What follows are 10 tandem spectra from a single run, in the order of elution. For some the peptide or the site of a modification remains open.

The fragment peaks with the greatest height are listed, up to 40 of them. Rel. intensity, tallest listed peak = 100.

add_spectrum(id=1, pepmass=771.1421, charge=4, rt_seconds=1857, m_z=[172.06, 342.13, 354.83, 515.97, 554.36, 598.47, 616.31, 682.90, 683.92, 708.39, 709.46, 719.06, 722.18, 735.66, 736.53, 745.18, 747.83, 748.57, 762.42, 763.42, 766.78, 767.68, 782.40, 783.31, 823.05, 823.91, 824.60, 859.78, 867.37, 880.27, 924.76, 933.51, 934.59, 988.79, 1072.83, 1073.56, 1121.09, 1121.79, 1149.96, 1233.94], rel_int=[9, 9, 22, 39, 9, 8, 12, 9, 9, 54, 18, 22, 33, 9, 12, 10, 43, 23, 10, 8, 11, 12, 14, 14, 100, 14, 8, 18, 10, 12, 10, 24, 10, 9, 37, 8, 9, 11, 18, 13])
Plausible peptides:
- (carb)-QTSQQPAGPPAQQRPPPQGGPPQPGPGPQR 35%
Peak identities: 172.06 is b1; 342.13 is b3-H2O; 354.83 is y7++; 515.97 is y10++; 554.36 is y5; 616.31 is b5; 708.39 is y7; 709.46 is y7 isotope; 747.83 is y22+++; 782.40 is y16++; 823.05 is y25+++; 924.76 is y18++; 933.51 is y9; 934.59 is y9 isotope; 988.79 is y19++; 1072.83 is y21++; 1121.09 is y22++; 1149.96 is y23++; 1233.94 is y25++

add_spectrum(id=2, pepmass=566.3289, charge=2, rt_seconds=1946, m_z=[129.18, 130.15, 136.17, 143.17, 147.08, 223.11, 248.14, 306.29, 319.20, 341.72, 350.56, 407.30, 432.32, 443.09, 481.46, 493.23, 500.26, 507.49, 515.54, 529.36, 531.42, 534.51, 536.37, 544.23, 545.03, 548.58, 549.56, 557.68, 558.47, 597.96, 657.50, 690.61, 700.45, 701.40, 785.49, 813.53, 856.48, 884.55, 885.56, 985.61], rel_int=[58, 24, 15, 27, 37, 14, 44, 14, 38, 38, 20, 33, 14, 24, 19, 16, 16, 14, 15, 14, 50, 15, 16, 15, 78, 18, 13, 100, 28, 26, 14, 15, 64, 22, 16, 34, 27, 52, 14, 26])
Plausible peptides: unknown

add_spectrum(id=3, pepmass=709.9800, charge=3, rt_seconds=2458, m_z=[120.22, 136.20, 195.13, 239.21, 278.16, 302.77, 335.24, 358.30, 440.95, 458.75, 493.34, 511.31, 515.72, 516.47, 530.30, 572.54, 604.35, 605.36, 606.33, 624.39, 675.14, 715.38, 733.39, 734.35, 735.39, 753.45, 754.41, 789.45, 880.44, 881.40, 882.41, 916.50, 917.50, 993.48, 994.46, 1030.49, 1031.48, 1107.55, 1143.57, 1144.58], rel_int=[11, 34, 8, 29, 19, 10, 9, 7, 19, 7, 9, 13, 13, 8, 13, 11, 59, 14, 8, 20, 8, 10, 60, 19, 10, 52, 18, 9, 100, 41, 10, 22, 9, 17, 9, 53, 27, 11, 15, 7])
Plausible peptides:
- THNSALEYNIFEGM(cam)EC(cam)R 55%
- THNSALEYNIFE(cam)GMEC(cam)R 10%
- THNSALEYNIFEGME(cam)C(cam)R 5%
Peak identities, assuming the first: 136.20 is immonium Y; 239.21 is b2; 335.24 is y2; 458.75 is b8++; 493.34 is b5-H2O or y7++; 511.31 is b5; 515.72 is b9++; 572.54 is b10++; 624.39 is b6; 753.45 is b7; 754.41 is b7 isotope; 916.50 is b8; 917.50 is b8 isotope; 1030.49 is b9; 1031.48 is b9 isotope; 1143.57 is b10; 1144.58 is b10 isotope

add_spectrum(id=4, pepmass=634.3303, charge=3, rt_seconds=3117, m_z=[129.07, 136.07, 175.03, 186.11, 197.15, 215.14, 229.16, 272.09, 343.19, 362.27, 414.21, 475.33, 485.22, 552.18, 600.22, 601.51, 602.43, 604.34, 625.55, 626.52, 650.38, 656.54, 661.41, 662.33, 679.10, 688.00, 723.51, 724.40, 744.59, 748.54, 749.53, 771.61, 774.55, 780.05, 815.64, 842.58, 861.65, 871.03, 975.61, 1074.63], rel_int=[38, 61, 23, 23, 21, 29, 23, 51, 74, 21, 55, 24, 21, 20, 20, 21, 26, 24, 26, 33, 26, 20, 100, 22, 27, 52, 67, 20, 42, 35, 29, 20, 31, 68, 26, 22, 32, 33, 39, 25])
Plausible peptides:
- (carb)-DLAALGDKVNSLGETAQR 85%
Molecular formula: C78H133N25O30
Theoretical neutral mass: 1899.9650 Da
Explained intensity: 54%
Cleavages seen: 12 of 17
Peak identities: 175.03 is y1; 272.09 is b2; 343.19 is b3; 414.21 is b4; 475.33 is y4; 604.34 is y5; 650.38 is y12-H2O++; 661.41 is y6; 662.33 is y6 isotope; 679.10 is y13-H2O++; 688.00 is y13++; 744.59 is y14++; 774.55 is y7; 780.05 is y15++; 815.64 is y16++; 861.65 is y8; 975.61 is y9; 1074.63 is y10

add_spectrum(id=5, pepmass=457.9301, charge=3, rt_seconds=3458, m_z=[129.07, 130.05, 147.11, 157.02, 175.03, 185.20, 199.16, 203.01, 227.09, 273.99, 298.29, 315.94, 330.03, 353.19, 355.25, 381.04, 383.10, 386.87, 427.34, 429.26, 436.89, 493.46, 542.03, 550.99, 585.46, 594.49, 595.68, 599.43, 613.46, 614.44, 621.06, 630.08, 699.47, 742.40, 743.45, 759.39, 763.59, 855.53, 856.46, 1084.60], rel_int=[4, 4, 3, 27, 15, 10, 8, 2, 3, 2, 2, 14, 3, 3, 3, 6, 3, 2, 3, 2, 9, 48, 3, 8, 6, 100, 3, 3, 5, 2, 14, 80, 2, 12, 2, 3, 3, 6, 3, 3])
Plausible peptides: unknown

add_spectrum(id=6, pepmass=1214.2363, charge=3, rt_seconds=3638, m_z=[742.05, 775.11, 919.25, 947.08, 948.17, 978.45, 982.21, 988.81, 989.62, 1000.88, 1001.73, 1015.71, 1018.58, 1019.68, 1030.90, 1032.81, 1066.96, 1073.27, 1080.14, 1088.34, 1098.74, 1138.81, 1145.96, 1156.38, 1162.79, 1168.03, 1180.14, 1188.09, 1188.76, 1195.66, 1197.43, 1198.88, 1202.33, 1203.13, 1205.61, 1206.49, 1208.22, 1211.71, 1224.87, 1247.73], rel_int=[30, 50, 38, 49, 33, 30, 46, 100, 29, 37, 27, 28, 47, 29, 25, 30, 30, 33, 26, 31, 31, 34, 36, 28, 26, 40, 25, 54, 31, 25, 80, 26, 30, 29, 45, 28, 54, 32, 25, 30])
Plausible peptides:
- HQYYNQEWTLWDRFEVQGLQPNGEEMTLK at M+1 35%
Peak identities: 988.81 is y17++; 1018.58 is y9; 1019.68 is y9 isotope; 1098.74 is b16++; 1162.79 is b17++; 1195.66 is y20++; 1208.22 is precursor-H2O+++; 1247.73 is b19++

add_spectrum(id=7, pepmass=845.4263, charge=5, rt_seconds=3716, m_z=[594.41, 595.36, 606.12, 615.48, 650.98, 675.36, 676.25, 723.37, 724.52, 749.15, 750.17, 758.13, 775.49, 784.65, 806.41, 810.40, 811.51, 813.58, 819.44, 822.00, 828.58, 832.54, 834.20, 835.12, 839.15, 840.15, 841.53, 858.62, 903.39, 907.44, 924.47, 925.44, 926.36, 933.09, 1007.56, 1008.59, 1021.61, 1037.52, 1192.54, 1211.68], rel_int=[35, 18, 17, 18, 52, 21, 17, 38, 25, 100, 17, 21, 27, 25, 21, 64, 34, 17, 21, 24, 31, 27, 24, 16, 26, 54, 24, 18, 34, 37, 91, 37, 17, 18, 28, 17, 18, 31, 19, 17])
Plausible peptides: none found

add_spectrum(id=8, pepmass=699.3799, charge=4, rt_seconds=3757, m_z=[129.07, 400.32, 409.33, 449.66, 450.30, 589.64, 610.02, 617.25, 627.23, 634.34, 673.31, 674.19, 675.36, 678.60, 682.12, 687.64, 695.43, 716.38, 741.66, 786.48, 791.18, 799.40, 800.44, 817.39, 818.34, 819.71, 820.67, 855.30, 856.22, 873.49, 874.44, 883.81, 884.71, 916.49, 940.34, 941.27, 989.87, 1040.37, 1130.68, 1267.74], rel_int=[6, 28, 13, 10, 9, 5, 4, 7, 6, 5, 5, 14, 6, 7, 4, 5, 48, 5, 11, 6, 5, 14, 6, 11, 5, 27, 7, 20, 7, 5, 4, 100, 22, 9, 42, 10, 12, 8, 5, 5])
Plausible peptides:
- (carb)-SKDDQVTVIGAGVTLHEALAAAESLKK 55%
- SK(carb)DDQVTVIGAGVTLHEALAAAESLKK 15%
Peak identities, assuming the first: 129.07 is y1-H2O; 400.32 is b7-H2O++ or y8-H2O++; 409.33 is b7++ or y8++; 589.64 is y18+++; 617.25 is b5; 627.23 is y19+++; 634.34 is y12++; 682.12 is y13-H2O++; 716.38 is b6; 741.66 is y14++; 791.18 is y15++; 799.40 is b7-H2O or y8-H2O; 817.39 is y8 or b7; 819.71 is y16++; 855.30 is y17++; 883.81 is y18++ or b26+++; 916.49 is b8; 940.34 is y19++; 989.87 is y20++ or b19++; 1040.37 is y21++; 1130.68 is y11; 1267.74 is y12

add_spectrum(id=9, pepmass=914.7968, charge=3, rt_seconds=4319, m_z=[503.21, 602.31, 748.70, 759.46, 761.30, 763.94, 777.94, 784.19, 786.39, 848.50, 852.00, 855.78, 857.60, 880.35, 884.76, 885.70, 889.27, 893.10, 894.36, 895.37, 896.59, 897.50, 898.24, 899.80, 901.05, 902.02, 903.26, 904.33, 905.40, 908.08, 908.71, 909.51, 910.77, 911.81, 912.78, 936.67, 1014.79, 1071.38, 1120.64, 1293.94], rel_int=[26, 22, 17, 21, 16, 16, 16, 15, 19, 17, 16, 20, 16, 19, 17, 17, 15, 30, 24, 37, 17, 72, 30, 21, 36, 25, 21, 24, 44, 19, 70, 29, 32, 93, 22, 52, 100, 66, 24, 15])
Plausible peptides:
- (carb)-LGC(cam)EVLGVSVDSQFTHLAWINTPR 35%
Peak identities: 503.21 is b4; 602.31 is b5; 786.39 is y6; 857.60 is y7; 893.10 is y15++; 908.71 is precursor-H2O+++; 936.67 is y16++; 1014.79 is y18++; 1071.38 is y19++; 1120.64 is y20++; 1293.94 is y23++

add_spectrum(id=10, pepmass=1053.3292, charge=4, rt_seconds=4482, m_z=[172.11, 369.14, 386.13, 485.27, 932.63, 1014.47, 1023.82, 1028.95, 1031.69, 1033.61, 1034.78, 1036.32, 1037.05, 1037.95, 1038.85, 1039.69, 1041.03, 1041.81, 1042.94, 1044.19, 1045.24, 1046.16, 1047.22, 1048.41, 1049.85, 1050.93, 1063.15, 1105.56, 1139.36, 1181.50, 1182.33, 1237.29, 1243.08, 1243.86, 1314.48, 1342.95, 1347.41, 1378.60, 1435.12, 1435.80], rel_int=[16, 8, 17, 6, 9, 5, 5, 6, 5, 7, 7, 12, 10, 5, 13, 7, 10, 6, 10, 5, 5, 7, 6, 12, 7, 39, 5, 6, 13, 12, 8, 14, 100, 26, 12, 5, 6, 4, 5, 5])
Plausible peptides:
- (carb)-QVDVPTLTGAFGILASHVPTLQVLRPGLVVVHTEDGTTTK 40%
Peak identities: 172.11 is b1; 369.14 is b3-NH3; 386.13 is b3; 485.27 is b4; 1105.56 is y32+++; 1139.36 is y33+++; 1181.50 is y22++; 1243.08 is y36+++; 1314.48 is y38+++; 1342.95 is y25++; 1347.41 is y39+++; 1378.60 is y26++; 1435.12 is y27++

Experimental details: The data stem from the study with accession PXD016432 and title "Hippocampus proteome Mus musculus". Sample: Mus musculus. Proteolysis was carried out with trypsin. Measured on Orbitrap Fusion ETD (HCD). The fragment scans are low resolution (about ±0.5 m/z).